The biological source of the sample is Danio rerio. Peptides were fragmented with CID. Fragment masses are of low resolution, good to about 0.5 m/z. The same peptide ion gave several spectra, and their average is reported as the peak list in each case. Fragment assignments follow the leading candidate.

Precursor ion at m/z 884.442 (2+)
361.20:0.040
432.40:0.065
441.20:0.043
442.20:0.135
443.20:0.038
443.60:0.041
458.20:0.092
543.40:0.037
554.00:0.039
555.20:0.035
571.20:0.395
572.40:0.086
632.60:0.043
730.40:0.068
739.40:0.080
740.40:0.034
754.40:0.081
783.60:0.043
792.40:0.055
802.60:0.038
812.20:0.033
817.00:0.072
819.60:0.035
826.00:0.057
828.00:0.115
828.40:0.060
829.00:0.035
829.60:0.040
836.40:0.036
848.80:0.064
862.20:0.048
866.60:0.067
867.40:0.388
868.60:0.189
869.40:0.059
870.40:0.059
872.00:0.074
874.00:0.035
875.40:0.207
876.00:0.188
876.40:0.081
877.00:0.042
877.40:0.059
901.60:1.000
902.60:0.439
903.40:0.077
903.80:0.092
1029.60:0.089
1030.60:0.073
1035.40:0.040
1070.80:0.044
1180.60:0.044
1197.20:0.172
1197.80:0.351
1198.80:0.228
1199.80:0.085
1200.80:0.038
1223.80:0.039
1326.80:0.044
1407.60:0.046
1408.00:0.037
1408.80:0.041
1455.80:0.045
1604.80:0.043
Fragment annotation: y3 = 361.20 | y4 = 432.40 | b4 = 442.20 | b4 13C = 443.20 | a5 = 543.40 | b5 = 571.20 | y6 = 632.60 | y7-NH3 = 730.40 | b7 = 739.40 | b7 13C = 740.40 | y15 2+ = 792.40 | y16 2+ = 828.00 | b8 = 867.40 | b8 13C = 868.60 | precursor-H2O 2+ = 875.40 | y9 = 901.60 | y9 13C = 902.60 | y10 = 1029.60 | y10 13C = 1030.60 | y12-NH3 = 1180.60 | y12 = 1197.80 | y12 13C = 1198.80 | y13 = 1326.80 | b14 = 1407.60 | y14 = 1455.80 | b16-NH3 = 1604.80
Ranking:
1) [Acetyl]-AAQEEPAQPGDSLATLK: 99%
Modifications: acetylation on the N-terminus; Molecular formula: C75H122N20O29; Calculated mass: 1766.8687 Da; Protein's organism: Danio rerio